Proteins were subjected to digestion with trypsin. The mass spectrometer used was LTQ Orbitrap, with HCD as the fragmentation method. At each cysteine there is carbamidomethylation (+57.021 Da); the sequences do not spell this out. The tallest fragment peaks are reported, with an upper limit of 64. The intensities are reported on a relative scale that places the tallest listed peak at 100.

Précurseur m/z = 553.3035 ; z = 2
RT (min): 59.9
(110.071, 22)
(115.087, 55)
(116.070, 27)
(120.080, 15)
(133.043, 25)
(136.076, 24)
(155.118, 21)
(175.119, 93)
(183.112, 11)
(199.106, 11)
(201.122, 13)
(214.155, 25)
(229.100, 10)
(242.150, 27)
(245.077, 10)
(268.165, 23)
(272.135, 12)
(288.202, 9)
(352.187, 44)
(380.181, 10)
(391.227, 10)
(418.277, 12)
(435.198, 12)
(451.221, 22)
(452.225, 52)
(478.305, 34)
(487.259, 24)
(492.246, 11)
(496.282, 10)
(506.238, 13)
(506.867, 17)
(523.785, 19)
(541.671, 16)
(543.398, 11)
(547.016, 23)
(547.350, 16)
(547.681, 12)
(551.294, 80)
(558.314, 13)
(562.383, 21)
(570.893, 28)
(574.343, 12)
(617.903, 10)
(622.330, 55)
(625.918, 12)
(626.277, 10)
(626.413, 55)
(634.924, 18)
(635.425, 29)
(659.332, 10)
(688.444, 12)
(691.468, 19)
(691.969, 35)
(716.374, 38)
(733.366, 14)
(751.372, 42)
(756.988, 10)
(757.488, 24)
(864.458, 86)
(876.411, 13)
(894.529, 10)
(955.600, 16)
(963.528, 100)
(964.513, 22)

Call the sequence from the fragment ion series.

Precursor at m/z 553.3035 and 2+, hence neutral mass 1104.592 Da.

y ions: C-terminus first, starting mass water plus a proton (19.018):
y1 175.119: +156.101 = R
y3 452.225: +277.106 = possibly N + Y (order not shown)
y4 551.294: +99.069 = V
y5 622.330: +71.036 = A
y6 751.372: +129.042 = E
y7 864.458: +113.086 = L/I
y8 963.528: +99.070 = V
Last y ion to whole peptide (MH+): 142.07 = perhaps A + A

These singly charged ions give only part of the sequence: <142.07>VLEAV<277.106>R. L stands for leucine or isoleucine, which have the same mass.

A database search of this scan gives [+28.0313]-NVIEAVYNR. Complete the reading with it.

142.07 Da is [+28.0313]-N, whose residues add up to 142.074.
277.106 Da is YN, whose residues add up to 277.106.
Calculated mass 1104.593 Da; observed 1104.592 Da.

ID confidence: probable
Matched peaks: 963.528 is y8 | 175.119 is y1 | 864.458 is y7 | 551.294 is y4 | 115.087 is a1 | 622.330 is y5 | 452.225 is y3 | 751.372 is y6 | 242.150 is b2 | 214.155 is a2 | 136.076 is imm. Y | 733.366 is y6-H2O | 272.135 is y2-NH3 | 435.198 is y3-NH3